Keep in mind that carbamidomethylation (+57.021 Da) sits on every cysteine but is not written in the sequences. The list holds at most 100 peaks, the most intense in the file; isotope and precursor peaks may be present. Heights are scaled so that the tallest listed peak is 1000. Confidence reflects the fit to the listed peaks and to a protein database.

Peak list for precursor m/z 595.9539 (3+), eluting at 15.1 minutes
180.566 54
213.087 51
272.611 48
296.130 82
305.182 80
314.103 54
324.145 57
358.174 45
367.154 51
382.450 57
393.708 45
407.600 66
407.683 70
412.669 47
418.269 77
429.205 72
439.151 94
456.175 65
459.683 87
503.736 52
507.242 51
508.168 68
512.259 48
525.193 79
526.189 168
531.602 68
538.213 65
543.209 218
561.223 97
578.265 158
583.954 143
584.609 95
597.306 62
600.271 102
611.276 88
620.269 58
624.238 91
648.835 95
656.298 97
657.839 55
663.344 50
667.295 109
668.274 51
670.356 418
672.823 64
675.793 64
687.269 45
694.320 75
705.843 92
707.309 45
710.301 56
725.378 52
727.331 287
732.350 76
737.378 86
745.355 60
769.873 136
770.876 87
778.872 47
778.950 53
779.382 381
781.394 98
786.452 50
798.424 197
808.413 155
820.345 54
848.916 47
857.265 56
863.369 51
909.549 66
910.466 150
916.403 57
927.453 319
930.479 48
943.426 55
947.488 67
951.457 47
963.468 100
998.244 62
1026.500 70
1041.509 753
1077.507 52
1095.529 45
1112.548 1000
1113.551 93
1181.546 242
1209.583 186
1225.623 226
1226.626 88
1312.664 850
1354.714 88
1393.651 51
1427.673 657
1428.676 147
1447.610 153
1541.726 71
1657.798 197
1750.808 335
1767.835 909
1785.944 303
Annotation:
mz,ion
305.182,y3
418.269,y4
670.356,y6
798.424,y7
927.453,y8
1041.509,y9
1112.548,y10
1225.623,y11
1312.664,y12
1427.673,y13
778.872,y14^2+
1657.798,y15
561.223,b5
745.355,b7
781.394,y7-NH3
512.259,y9-H2O^2+
1095.529,y10-NH3
705.843,y13-NH3^2+
769.873,y14-H2O^2+
213.087,b2-NH3
456.175,b4-H2O
543.209,b5-H2O
656.298,b6-H2O
727.331,b7-H2O
675.793,b12-H2O^2+
1113.551,y10 iso1
1226.626,y11 iso1
1428.676,y13 iso1
Candidates, best first:
1) QTEDSLANEQDHLASK (99%)
Modifications: none | Precursor error: +12.4 ppm | Source protein: Kinectin (Ktn1, Q61595) | Position in protein: 621-636 | Neutral mass: 1784.840 Da | Residues whose order the peaks leave open: D11-H12, A14-K16

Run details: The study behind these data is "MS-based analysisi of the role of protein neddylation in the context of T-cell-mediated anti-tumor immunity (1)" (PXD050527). Sample organism: Mus musculus. Sample conditions: extract: SDS-PAGE lane, in-gel tryptic digest. Protease used: trypsin. The peptides were measured on timsTOF Pro.